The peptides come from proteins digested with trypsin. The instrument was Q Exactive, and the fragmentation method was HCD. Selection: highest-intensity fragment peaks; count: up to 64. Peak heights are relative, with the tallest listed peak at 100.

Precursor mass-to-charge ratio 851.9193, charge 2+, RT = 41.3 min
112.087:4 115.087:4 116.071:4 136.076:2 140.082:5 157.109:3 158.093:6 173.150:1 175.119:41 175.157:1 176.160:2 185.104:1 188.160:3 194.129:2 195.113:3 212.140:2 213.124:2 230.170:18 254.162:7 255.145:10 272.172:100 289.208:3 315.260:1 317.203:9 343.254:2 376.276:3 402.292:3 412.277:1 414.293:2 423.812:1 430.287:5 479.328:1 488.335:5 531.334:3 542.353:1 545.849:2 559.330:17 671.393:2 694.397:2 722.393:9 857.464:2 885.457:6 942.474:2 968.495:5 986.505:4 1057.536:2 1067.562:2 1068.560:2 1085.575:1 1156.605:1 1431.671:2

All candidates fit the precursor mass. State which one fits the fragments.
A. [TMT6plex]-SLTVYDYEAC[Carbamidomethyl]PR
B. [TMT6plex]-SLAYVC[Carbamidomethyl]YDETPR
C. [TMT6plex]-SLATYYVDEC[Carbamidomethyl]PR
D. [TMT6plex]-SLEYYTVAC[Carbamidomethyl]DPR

Select D ([TMT6plex]-SLEYYTVAC[Carbamidomethyl]DPR).

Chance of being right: 99%
Identified fragments:
immonium R-NH3: 112.087
immonium Y: 136.076
y1-H2O: 157.109
y1-NH3: 158.093
y1: 175.119
whole tag: 230.170
y2-H2O: 254.162
y2-NH3: 255.145
y2: 272.172
a1: 289.208
b1: 317.203
a2: 402.292
b2-H2O: 412.277
b2: 430.287
a3: 531.334
b3: 559.330
a4: 694.397
b4: 722.393
a5: 857.464
b5: 885.457
b6-H2O: 968.495
b6: 986.505
b7-H2O: 1067.562
b7-H2O isotope: 1068.560
b7: 1085.575
b8: 1156.605
b10: 1431.671